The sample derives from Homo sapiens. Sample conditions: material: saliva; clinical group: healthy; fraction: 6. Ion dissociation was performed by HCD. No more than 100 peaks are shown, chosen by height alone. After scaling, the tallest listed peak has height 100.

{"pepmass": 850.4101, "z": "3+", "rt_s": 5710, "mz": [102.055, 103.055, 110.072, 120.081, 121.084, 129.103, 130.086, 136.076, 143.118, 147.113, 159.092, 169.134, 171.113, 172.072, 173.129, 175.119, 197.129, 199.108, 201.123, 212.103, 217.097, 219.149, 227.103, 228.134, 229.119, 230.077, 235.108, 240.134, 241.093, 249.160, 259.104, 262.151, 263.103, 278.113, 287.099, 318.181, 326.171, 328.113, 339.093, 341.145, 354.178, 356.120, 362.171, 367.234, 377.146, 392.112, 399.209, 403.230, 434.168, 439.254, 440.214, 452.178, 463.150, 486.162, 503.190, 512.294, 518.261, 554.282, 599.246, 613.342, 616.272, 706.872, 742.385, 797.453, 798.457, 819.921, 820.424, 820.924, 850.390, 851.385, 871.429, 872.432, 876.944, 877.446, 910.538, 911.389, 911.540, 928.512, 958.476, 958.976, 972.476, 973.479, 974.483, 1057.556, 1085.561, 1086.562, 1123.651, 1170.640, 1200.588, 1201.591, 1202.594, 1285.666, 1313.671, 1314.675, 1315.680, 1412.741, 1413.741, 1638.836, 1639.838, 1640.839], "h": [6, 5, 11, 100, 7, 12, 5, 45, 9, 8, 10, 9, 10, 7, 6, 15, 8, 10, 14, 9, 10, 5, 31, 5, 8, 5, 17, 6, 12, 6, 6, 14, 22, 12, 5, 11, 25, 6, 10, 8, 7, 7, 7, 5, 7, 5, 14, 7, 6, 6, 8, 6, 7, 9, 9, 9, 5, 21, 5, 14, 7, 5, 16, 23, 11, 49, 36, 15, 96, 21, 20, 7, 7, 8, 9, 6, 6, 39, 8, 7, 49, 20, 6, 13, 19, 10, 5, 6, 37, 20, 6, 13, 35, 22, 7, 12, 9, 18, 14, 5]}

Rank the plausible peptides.
FDNGSIYNPEVLDITEETLHSR, firm

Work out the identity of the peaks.
102.055 imm E, 110.072 imm H, 120.081 imm F, 121.084 imm F isotope, 136.076 imm Y, 172.072 internal-NG, 173.129 internal-SI-CO, 175.119 y(1), 199.108 internal-PE-CO, 201.123 internal-SI, 212.103 internal-NP, 227.103 internal-PE, 229.119 internal-EV, 230.077 internal-DN, 235.108 a(2), 241.093 internal-NGS-H2O, 259.104 internal-NGS, 262.151 y(2), 263.103 b(2), 278.113 internal-YN, 287.099 internal-DNG, 326.171 internal-PEV, 341.145 internal-NPE, 377.146 b(3), 399.209 y(3), 434.168 b(4), 439.254 internal-PEVL, 440.214 internal-NPEV, 503.190 b(5)-H2O, 512.294 y(4), 554.282 internal-PEVLD, 613.342 y(5), 616.272 b(6)-H2O, 706.872 y(12)²⁺, 742.385 y(6), 819.921 y(14)²⁺, 820.424 y(14)²⁺ isotope, 820.924 y(14)²⁺ 2nd isotope, 871.429 y(7), 872.432 y(7) isotope, 876.944 y(15)²⁺, 877.446 y(15)²⁺ isotope, 911.389 b(8), 958.476 y(16)²⁺, 958.976 y(16)²⁺ isotope, 972.476 y(8), 973.479 y(8) isotope, 974.483 y(8) 2nd isotope, 1085.561 y(9), 1086.562 y(9) isotope, 1200.588 y(10), 1201.591 y(10) isotope, 1202.594 y(10) 2nd isotope, 1313.671 y(11), 1314.675 y(11) isotope, 1315.680 y(11) 2nd isotope, 1412.741 y(12), 1413.741 y(12) isotope, 1638.836 y(14), 1639.838 y(14) isotope, 1640.839 y(14) 2nd isotope